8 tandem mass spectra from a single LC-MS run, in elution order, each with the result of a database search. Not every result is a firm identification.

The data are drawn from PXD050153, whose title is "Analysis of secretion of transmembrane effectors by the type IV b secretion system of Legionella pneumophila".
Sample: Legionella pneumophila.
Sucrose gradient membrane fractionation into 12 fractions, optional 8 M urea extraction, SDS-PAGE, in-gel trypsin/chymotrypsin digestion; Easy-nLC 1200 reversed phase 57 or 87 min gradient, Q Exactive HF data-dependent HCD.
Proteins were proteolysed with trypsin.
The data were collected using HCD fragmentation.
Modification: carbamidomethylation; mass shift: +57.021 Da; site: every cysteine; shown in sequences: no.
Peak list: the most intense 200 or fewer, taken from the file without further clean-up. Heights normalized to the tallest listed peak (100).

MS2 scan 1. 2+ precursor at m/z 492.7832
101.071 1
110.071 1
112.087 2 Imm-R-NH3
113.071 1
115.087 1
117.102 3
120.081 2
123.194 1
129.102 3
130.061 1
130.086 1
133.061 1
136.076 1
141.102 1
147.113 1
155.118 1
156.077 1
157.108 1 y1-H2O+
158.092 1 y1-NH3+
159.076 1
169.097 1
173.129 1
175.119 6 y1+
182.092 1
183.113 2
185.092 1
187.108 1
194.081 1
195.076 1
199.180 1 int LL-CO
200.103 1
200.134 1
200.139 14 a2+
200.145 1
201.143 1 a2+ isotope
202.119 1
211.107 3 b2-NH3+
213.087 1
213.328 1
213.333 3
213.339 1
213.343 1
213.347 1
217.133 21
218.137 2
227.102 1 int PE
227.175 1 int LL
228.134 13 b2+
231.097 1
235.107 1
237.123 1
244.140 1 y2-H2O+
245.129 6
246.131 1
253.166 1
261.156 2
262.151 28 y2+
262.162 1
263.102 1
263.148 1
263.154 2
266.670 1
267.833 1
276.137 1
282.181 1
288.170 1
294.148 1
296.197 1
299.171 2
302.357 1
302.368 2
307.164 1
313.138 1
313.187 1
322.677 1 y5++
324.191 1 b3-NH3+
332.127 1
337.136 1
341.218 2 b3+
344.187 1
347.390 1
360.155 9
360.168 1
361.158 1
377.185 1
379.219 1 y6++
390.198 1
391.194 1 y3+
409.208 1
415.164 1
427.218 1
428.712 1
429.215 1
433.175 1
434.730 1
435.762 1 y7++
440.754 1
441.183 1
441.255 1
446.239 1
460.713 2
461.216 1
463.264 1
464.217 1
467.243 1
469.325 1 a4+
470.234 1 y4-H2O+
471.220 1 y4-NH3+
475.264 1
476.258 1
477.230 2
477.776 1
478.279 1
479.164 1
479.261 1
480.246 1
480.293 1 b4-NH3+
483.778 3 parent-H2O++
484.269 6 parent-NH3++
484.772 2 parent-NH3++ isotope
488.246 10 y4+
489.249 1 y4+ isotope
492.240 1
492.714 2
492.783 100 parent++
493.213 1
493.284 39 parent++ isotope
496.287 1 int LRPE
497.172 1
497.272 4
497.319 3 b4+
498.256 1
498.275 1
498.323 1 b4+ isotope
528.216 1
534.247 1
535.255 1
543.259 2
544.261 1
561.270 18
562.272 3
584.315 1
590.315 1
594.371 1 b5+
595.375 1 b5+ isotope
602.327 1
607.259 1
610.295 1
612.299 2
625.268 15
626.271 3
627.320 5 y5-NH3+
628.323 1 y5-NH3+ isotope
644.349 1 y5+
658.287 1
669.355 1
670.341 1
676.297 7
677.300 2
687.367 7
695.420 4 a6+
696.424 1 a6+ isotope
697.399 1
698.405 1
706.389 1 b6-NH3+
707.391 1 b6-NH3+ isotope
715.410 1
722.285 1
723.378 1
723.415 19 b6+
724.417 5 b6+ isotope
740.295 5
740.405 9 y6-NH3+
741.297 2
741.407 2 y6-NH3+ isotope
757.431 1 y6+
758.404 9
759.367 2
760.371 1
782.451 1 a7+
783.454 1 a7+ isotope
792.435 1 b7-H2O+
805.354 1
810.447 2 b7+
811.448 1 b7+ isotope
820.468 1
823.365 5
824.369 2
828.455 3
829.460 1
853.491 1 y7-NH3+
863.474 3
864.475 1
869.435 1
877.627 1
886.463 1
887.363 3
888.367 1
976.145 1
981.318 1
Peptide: NLLRPESR
Match probability: 0.98
Next best: -
Modified residues: none
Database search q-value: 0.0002
Precursor neutral mass: 983.552 Da

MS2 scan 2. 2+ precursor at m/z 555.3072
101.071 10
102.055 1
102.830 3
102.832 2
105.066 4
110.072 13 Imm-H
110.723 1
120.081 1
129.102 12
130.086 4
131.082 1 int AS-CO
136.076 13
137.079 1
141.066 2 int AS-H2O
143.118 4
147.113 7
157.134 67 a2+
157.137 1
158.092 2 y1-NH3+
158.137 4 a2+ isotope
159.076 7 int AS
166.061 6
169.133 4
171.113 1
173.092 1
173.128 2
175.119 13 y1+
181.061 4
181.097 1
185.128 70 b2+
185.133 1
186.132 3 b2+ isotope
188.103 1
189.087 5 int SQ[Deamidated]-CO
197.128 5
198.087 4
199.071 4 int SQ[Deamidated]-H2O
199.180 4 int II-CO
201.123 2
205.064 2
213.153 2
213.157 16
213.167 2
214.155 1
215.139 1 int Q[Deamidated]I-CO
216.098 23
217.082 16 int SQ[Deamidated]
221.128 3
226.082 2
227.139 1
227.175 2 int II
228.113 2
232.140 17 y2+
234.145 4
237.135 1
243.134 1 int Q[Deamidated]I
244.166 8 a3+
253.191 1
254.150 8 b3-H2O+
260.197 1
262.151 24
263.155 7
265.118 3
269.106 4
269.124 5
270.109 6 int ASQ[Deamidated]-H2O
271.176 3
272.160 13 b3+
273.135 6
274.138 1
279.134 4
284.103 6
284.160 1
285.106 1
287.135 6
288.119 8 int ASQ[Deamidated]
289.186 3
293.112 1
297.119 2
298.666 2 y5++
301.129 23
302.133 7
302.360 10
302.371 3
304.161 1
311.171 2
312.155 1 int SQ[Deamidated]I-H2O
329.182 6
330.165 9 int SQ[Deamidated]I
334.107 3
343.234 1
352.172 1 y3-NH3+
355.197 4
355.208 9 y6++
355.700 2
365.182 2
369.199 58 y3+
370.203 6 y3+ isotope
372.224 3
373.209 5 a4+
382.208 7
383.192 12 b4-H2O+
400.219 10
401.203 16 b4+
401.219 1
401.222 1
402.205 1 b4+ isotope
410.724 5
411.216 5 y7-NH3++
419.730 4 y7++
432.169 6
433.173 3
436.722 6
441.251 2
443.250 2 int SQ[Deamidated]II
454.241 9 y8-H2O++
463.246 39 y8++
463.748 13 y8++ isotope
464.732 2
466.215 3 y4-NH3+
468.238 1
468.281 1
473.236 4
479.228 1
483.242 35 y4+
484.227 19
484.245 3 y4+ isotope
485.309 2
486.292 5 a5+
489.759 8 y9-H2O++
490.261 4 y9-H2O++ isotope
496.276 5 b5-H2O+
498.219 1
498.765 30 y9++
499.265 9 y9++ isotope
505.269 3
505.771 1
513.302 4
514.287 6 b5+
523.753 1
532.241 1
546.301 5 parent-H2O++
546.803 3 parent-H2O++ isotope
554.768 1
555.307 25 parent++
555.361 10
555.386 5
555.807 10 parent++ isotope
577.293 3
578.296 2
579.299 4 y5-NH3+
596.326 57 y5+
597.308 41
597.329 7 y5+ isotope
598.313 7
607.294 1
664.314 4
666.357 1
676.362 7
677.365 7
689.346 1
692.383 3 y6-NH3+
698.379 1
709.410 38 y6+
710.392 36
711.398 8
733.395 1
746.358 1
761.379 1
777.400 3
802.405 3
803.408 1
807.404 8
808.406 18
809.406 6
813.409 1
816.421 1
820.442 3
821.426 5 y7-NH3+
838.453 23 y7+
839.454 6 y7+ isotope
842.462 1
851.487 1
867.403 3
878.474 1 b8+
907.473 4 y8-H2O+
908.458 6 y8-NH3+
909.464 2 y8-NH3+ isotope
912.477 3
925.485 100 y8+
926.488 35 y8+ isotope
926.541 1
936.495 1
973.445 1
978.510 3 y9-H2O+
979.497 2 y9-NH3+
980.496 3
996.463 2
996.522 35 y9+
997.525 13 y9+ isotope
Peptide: IASQ[Deamidated]IINHGR
Match probability: 0.95
Next best: -
Modified residues: deamidation on Q4
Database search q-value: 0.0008
Precursor neutral mass: 1108.600 Da

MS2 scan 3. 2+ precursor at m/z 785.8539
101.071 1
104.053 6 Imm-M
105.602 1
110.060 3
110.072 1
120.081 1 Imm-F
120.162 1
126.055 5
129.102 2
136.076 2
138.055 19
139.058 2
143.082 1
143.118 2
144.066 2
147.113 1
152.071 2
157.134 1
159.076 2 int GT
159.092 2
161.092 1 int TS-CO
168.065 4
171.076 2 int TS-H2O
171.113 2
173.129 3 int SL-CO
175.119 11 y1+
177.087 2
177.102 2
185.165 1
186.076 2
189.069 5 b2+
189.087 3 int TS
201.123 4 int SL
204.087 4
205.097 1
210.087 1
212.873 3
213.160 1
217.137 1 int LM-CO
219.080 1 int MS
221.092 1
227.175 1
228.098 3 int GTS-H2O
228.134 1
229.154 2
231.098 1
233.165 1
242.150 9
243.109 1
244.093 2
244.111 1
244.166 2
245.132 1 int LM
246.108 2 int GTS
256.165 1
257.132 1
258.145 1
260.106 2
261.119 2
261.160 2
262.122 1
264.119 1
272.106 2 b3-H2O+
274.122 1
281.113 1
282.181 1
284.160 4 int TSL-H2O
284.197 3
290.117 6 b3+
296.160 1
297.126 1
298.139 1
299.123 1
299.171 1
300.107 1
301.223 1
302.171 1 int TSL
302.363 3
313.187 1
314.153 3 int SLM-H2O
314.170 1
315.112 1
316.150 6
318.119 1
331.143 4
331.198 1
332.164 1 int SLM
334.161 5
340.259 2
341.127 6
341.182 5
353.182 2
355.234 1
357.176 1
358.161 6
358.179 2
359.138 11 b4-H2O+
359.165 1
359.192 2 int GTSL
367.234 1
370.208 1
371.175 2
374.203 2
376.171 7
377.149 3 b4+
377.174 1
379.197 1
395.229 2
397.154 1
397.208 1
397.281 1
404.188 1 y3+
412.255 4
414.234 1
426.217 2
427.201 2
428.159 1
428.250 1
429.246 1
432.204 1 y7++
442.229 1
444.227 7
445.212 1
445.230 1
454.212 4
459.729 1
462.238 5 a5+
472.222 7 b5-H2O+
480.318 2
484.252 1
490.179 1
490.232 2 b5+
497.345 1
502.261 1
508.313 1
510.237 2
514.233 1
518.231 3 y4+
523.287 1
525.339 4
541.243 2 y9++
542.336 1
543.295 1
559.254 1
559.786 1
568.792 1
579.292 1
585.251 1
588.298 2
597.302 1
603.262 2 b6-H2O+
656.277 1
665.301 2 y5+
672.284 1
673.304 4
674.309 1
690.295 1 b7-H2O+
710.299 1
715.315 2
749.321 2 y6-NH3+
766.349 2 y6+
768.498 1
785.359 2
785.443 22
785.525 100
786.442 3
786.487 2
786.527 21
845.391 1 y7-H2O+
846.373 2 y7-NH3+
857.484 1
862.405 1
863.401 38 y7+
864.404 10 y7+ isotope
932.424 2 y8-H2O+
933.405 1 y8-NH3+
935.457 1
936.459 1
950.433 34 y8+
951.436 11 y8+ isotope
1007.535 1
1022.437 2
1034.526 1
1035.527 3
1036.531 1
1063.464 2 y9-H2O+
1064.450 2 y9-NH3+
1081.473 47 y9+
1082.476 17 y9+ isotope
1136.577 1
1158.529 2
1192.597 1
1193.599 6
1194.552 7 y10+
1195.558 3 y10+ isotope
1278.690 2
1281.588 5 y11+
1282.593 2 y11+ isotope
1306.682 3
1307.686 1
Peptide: MGTSLMSPTFNNDR
Match probability: 0.50
Next best: MGTSIMSPTFNNDR - 0.50
Precursor neutral mass: 1569.693 Da

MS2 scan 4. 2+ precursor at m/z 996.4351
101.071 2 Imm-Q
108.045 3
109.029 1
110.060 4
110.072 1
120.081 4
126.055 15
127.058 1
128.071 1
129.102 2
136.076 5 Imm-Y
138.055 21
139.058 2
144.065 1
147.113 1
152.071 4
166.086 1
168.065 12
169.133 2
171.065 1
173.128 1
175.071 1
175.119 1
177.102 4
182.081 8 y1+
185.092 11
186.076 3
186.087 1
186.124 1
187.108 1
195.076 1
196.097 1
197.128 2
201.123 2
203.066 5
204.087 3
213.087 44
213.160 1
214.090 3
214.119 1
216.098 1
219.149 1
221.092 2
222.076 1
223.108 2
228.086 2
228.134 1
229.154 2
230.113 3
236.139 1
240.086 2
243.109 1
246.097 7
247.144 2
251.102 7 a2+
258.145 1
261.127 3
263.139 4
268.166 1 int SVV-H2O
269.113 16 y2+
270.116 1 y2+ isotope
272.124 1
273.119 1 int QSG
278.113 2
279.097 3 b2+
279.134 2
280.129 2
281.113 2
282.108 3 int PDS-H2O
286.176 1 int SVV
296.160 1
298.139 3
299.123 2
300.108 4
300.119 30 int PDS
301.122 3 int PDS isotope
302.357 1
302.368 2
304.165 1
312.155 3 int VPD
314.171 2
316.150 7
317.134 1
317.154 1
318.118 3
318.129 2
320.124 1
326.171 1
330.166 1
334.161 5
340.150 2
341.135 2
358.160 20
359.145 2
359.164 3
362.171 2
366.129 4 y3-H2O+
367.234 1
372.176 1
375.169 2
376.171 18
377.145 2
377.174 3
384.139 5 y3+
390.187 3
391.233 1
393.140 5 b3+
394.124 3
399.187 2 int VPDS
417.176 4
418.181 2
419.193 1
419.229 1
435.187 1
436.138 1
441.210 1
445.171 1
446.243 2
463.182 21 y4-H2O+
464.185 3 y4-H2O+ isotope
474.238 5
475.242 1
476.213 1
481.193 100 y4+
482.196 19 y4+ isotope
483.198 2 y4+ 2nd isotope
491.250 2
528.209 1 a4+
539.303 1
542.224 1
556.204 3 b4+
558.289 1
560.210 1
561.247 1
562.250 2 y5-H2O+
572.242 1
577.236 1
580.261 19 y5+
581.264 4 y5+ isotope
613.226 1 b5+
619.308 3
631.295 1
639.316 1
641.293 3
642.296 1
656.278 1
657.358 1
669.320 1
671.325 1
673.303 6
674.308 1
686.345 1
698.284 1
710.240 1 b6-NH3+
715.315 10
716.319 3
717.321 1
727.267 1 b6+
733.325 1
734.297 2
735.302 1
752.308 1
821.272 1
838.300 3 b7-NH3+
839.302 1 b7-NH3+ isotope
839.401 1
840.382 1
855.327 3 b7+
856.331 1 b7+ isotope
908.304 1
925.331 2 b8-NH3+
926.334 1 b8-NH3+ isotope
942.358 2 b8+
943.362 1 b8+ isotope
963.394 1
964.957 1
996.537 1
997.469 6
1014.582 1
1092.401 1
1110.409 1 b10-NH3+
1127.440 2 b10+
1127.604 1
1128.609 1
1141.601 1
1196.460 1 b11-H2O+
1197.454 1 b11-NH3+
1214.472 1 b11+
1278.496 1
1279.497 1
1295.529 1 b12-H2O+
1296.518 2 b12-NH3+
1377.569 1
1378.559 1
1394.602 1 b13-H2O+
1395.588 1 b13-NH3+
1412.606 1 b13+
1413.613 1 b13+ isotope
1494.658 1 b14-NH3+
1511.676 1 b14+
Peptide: DYNYGNQSGQSVVVPDSY
Match probability: 0.99
Next best: -
Modified residues: none
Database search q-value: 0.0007
Precursor neutral mass: 1990.856 Da

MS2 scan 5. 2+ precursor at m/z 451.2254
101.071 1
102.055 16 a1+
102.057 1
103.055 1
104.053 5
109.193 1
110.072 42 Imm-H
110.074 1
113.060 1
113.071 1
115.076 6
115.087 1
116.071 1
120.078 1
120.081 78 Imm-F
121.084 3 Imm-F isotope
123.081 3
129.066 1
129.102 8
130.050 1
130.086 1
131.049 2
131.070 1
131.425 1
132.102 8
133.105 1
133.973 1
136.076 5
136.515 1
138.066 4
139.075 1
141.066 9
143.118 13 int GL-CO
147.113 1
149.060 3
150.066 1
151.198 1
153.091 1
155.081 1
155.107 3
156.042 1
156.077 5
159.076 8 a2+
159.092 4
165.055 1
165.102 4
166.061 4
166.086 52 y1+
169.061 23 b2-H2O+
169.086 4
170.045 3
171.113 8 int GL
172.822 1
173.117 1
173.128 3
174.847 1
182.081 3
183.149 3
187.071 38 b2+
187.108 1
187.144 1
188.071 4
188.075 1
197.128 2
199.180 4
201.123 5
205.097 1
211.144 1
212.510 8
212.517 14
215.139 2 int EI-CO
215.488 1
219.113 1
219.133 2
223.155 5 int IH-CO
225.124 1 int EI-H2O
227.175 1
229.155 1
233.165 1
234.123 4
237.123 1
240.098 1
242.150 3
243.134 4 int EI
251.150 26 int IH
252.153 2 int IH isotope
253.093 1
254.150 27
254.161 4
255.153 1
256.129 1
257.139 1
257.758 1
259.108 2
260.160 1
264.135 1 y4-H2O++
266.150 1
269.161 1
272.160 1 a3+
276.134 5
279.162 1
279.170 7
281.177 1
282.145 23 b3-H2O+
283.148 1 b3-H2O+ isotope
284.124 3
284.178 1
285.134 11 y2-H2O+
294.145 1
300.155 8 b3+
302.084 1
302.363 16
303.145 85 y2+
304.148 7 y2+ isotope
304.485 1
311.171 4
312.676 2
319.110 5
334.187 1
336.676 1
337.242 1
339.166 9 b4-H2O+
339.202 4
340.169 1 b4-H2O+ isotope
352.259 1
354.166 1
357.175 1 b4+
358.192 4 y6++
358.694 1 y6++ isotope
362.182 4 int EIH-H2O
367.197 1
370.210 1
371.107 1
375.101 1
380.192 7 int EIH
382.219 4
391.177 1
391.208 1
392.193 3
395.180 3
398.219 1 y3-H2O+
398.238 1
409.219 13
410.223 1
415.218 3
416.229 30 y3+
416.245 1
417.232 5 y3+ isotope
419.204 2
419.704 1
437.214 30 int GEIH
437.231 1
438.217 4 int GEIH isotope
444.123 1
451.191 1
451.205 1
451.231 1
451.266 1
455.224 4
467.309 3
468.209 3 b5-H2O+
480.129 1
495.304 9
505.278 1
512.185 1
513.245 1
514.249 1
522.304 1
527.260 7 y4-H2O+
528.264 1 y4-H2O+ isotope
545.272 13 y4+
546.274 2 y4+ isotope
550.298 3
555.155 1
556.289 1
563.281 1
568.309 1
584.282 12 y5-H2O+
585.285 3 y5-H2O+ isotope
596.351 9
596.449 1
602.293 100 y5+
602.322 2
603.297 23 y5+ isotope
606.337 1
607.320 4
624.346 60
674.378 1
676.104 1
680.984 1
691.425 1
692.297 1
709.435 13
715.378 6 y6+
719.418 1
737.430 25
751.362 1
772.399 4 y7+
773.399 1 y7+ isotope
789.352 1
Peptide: EGLGEIHF
Match probability: 0.99
Next best: -
Modified residues: none
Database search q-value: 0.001
Precursor neutral mass: 900.436 Da

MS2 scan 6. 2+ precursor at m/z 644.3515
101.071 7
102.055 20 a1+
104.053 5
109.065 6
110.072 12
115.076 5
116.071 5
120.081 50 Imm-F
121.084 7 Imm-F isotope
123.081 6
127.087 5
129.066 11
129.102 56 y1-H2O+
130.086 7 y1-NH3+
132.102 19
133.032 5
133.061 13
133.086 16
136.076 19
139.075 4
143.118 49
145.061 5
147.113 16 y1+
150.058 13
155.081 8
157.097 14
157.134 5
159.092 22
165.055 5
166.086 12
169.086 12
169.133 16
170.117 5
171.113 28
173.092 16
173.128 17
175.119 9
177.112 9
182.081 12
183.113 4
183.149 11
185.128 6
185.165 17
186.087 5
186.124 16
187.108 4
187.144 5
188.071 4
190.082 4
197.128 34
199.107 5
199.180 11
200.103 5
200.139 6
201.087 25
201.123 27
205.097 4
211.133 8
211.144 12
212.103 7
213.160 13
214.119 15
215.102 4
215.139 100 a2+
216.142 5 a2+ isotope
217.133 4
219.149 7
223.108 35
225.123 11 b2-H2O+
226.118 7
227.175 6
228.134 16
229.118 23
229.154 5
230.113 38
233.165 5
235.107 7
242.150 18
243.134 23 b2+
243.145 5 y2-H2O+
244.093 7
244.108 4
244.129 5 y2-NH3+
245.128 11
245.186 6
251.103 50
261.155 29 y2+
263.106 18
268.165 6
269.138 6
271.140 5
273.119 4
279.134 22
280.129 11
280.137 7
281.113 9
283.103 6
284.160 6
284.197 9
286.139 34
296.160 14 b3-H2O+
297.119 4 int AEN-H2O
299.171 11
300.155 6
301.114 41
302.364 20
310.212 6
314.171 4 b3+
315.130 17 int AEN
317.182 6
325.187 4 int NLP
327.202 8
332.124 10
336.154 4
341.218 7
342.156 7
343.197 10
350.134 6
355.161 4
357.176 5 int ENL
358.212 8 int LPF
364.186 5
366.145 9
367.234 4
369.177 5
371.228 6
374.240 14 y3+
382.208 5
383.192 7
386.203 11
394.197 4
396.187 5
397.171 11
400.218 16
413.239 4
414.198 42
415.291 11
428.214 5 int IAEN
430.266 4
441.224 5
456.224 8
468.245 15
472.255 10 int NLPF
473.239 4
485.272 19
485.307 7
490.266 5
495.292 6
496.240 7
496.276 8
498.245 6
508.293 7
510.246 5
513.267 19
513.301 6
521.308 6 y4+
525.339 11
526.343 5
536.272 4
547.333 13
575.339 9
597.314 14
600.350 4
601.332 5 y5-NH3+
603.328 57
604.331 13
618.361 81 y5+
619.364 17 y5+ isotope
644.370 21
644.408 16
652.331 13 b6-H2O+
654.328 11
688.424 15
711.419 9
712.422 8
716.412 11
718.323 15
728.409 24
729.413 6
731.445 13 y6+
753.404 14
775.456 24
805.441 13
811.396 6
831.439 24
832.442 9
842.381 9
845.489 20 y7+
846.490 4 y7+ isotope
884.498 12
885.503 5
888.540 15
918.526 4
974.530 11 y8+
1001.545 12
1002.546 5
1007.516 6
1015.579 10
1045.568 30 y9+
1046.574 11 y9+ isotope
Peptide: EIAENLPFINK
Match probability: 0.99
Next best: -
Modified residues: none
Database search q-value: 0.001
Precursor neutral mass: 1286.688 Da

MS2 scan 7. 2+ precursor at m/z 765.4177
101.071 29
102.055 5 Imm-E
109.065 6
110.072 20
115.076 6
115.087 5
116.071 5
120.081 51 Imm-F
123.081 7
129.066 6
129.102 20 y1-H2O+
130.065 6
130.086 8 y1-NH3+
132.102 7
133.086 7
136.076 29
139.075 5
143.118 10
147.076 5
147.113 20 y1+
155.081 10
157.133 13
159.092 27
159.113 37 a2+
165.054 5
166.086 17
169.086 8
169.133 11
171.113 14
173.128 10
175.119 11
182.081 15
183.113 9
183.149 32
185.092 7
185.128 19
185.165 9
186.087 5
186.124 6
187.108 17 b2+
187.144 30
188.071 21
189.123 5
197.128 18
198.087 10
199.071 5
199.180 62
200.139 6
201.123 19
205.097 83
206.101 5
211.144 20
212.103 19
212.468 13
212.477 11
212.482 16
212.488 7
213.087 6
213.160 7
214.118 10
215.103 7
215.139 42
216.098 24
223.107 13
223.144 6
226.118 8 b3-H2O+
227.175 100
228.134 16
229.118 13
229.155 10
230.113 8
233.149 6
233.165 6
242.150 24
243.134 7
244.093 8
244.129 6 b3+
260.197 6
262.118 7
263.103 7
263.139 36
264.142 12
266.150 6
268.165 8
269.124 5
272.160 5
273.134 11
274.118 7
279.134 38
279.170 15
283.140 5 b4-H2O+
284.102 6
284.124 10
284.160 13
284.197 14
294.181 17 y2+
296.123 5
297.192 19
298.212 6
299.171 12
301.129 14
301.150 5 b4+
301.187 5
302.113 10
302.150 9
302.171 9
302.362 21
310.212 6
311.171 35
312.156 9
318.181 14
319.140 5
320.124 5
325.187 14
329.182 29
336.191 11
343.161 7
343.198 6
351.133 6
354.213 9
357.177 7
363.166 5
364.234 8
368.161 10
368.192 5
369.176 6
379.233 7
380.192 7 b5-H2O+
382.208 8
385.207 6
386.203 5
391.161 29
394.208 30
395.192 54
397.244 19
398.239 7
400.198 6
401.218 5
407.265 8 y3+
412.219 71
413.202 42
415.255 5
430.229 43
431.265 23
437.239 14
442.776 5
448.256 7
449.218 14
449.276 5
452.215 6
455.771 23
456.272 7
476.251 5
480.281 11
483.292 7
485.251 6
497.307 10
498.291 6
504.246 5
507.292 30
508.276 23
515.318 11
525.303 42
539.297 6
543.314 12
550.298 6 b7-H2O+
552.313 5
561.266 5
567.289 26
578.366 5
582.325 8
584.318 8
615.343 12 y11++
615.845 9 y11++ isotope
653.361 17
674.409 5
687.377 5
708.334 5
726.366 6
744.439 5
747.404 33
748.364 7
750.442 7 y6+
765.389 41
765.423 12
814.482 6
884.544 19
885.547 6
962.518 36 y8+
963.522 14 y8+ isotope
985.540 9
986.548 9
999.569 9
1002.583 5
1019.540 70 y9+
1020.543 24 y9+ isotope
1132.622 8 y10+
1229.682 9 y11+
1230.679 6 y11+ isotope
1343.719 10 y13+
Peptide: SVGGPIGPN[Deamidated]ETLIFK
Match probability: 0.60
Next best: -
Precursor neutral mass: 1528.821 Da

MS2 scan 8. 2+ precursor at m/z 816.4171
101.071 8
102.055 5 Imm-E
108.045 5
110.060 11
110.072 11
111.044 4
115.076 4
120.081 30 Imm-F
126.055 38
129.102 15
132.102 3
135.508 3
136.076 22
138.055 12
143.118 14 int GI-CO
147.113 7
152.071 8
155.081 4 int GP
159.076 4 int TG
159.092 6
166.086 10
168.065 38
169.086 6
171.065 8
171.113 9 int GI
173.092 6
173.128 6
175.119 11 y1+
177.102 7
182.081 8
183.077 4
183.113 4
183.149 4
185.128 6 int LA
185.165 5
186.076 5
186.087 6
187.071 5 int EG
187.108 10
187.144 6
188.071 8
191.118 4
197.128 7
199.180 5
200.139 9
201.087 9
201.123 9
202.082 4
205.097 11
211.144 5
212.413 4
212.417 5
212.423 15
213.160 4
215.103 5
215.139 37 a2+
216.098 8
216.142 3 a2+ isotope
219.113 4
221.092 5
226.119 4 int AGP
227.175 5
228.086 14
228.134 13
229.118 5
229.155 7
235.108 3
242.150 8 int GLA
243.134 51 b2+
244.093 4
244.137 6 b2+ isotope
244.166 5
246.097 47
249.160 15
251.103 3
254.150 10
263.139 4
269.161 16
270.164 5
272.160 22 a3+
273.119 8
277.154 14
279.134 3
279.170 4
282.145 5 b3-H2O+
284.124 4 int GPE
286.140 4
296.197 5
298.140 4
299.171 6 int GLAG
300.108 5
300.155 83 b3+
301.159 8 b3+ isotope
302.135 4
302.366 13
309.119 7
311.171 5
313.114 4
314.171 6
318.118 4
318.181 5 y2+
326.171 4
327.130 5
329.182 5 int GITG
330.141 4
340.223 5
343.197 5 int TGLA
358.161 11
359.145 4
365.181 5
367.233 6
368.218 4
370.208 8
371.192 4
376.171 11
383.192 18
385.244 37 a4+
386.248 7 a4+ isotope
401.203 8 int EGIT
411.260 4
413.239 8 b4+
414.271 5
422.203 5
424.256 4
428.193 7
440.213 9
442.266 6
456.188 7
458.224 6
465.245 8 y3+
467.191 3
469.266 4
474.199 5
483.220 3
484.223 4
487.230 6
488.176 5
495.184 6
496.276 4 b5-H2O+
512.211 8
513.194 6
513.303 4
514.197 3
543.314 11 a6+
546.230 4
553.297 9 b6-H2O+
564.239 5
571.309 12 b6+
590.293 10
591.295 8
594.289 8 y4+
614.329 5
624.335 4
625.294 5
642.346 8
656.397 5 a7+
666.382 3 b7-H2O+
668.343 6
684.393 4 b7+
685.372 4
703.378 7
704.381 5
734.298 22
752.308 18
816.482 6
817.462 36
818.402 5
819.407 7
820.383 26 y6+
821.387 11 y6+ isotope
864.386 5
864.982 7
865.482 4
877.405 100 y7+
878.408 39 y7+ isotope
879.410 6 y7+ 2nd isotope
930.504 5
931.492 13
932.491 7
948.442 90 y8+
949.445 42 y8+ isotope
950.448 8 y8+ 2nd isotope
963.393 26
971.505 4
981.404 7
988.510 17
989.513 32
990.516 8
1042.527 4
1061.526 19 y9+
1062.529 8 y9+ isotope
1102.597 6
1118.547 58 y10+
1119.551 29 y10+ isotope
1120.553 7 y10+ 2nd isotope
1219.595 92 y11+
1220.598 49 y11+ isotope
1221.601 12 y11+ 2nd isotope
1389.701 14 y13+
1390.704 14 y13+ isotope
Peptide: IEGITGLAGPEEFE[Methyl]R
Match probability: 0.85
Next best: -
Modified residues: methylation on E14
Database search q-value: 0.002
Precursor neutral mass: 1630.820 Da